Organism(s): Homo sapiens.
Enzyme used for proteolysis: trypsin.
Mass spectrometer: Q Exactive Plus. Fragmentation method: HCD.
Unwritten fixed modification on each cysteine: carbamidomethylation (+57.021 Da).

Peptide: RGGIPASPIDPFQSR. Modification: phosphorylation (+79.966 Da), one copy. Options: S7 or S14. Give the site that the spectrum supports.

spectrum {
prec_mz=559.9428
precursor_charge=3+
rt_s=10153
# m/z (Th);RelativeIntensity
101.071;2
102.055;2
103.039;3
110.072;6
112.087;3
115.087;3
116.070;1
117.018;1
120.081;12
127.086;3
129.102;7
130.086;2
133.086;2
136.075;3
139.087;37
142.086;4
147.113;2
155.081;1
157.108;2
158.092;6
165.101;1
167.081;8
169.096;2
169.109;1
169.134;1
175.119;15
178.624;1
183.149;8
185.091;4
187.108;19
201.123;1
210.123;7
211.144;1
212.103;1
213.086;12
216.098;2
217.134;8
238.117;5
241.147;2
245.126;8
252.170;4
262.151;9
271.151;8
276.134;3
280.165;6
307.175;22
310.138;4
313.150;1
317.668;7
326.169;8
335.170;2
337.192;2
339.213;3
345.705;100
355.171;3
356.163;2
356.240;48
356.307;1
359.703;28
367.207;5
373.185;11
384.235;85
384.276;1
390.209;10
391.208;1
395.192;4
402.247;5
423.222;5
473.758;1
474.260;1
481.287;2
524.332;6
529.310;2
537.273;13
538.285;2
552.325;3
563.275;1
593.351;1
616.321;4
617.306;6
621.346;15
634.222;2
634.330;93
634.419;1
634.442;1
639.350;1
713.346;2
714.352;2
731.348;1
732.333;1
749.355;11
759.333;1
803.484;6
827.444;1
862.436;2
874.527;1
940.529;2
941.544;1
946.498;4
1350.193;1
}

ion(s): y4 at 537.273, y5 at 634.330 and y6 at 749.355 | fits: S7 | does not fit: S14. The modification is assigned to S7: RGGIPAS(+79.97)PIDPFQSR.

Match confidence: high
Peak labels:
175.119  y1 +R
262.151  y2 +S
390.209  y3 +Q
537.273  y4 +F
634.330  y5 +P
317.668  y5 2+
749.355  y6 +D
862.436  y7 +I
271.151  b3 +RGG
384.235  b4 +I
481.287  b5 +P
241.147  b5 2+
552.325  b6 +A
157.108  y1-H2O
158.092  y1-NH3
245.126  y2-NH3
373.185  y3-NH3
616.321  y5-H2O
617.306  y5-NH3
731.348  y6-H2O
732.333  y6-NH3
367.207  b4-NH3
621.346  b7-H3PO4
359.703  b8-H3PO4 2+
473.758  b10-H3PO4 2+
356.240  a4
524.332  a6
169.096  internal-PA
183.149  internal-IP-CO
185.091  internal-DP-CO
211.144  internal-IP
213.086  internal-DP
216.098  internal-QS
276.134  internal-FQ
326.169  internal-PID
423.222  internal-PIDP
101.071  immonium Q
112.087  immonium R-NH3
120.081  immonium F
474.260  b10-H3PO4 2+ 13C